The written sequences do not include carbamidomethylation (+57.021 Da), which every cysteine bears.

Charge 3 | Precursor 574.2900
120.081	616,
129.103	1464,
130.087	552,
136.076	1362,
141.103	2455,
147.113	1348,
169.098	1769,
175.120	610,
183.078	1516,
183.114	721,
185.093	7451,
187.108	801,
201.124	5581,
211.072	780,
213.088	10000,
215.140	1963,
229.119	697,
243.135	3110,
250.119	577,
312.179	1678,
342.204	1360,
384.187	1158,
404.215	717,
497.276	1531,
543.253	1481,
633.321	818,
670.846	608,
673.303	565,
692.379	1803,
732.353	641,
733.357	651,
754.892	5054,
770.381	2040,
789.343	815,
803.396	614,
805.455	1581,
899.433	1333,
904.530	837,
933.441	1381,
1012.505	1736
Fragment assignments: 147.113 -> y1, 404.215 -> y4, 633.321 -> y6, 770.381 -> y7, 899.433 -> y8, 1012.505 -> y9, 670.846 -> y12++, 754.892 -> y14++, 213.088 -> b2, 129.103 -> y1-H2O, 130.087 -> y1-NH3, 803.396 -> y15-H2O++, 185.093 -> a2, 141.103 -> internal PA-CO, 169.098 -> internal PA, 215.140 -> internal LE-CO, 243.135 -> internal LE, 384.187 -> internal PASQ, 497.276 -> internal PASQI
Interpretation: PDPASQILEHTQGAEK, 99%
Modified residues: none; Formula: C73H117N21O27; Monoisotopic mass: 1719.8428 Da; Precursor mass error: +3.1 ppm; Backbone bonds with an ion: 8 of 15; Protein match: FK506-binding protein-like (FKBPL, Q9UIM3); Protein positions: 53-68; Order not fixed by the main ion series: P1-D2, P3-A4, S5-I7, T11-Q12, G13-E15

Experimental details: The material is from Homo sapiens. The data were collected using HCD fragmentation.